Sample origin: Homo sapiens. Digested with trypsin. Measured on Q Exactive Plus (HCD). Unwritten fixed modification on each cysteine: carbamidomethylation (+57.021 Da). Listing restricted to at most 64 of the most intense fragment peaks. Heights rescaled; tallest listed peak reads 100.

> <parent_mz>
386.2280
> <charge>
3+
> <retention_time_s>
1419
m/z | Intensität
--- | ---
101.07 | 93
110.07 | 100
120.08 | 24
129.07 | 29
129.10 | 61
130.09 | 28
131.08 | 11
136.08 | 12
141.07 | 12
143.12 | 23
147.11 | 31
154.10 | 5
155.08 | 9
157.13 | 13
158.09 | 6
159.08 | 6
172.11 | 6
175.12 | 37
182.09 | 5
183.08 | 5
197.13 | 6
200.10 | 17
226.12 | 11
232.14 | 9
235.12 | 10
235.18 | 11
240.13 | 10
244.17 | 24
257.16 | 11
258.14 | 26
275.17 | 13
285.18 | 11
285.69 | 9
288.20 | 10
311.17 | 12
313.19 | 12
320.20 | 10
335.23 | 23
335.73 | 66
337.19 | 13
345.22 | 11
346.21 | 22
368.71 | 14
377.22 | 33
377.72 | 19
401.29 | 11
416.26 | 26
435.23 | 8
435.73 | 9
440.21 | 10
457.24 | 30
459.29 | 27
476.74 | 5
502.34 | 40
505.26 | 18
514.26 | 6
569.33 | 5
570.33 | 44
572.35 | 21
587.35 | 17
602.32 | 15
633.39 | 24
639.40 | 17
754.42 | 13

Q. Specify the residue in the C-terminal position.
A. It is lysine (K).

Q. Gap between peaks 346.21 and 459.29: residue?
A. Observed difference: 113.08. Matching residue: leucine or isoleucine (L/I). Residue mass: 113.08.

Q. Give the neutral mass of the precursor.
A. Taking the proton mass 1.00728 off the m/z and then multiplying by 3 gives 1155.662 Da.

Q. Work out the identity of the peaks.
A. {"147.11": "y1 +K", "275.17": "y2 +Q", "346.21": "y3 +A", "459.29": "y4 +L", "587.35": "y5 +Q", "258.14": "b2 +KE", "457.24": "b4 +QA", "570.33": "b5 +L", "129.10": "y1-18", "130.09": "y1-17", "257.16": "y2-18", "240.13": "b2-18", "440.21": "b4-17", "313.19": "internal QAL", "101.07": "Q immonium"}

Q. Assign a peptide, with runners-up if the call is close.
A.
1. KEQALQLAQK | 99%

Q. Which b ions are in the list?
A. b2, b4 and b5.

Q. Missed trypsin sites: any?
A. Missed after K1; count 1.